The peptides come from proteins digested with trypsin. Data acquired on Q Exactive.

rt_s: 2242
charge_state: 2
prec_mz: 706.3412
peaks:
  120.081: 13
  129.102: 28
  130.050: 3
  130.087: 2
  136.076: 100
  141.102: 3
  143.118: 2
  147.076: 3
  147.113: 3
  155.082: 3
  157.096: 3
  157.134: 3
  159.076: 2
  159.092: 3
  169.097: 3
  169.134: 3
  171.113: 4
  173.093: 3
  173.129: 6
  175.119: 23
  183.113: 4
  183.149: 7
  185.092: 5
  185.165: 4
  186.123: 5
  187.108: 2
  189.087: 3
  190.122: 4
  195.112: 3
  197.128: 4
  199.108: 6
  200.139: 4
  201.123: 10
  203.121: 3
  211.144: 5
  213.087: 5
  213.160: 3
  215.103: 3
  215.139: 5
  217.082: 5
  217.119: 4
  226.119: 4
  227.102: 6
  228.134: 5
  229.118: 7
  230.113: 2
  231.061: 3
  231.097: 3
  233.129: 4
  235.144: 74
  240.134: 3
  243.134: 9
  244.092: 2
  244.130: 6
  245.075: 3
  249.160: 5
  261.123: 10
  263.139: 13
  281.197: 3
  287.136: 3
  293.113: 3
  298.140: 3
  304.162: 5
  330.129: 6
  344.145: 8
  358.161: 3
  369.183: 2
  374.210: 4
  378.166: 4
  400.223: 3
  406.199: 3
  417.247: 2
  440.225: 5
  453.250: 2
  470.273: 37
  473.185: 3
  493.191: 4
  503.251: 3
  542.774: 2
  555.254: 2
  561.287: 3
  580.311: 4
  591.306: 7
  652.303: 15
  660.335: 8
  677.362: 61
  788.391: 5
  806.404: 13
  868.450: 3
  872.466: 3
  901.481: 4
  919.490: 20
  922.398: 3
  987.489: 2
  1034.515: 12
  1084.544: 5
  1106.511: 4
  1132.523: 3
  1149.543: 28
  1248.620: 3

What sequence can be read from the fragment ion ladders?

Neutral precursor mass: 1410.668 Da, from m/z 706.3412 at charge 2+.

Start at 19.018 (water plus a proton) and follow the y series from the C-terminus:
y1 175.119: +156.101 = R
y2 304.162: +129.043 = E
y3 417.247: +113.085 = L/I
y4 580.311: +163.064 = Y
y5 677.362: +97.051 = P
y6 806.404: +129.042 = E
y7 919.490: +113.086 = L/I
y8 1034.515: +115.025 = D
y9 1149.543: +115.028 = D
y10 1248.620: +99.077 = V
Intact peptide (MH+) less the final y ion: 163.06 = Y

From the N-terminus, the b series, with one proton (1.007) as its origin:
b2 263.139: +262.132 = tentatively V + Y, order unknown
b3 378.166: +115.027 = D
b4 493.191: +115.025 = D

The peptide matched here is YVDDLEPYIER; its mass is calculated as 1410.667 Da. Caveat: nothing in these steps tells L from I.

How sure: 0.99
Peak assignments:
mz,ion
136.076,Imm-Y
235.144,a2
677.362,y5
1149.543,y9
175.119,y1
919.490,y7
806.404,y6
263.139,b2
1034.515,y8
261.123,internal PY
201.123,internal DL-CO
243.134,internal LE
660.335,y5-NH3
344.145,internal DDL
229.118,internal DL
330.129,internal VDD
199.108,internal EP-CO
227.102,internal EP
788.391,y6-H2O
215.139,internal LE-CO
304.162,y2
378.166,b3
233.129,internal PY-CO
374.210,internal PYI
580.311,y4
901.481,y7-H2O
493.191,b4
473.185,internal DDLE
287.136,y2-NH3
400.223,y3-NH3
503.251,internal LEPY
1248.620,y10
358.161,internal DLE
215.103,internal VD
231.061,internal DD
1132.523,y9-NH3
406.199,internal YIE
187.108,internal VD-CO
417.247,y3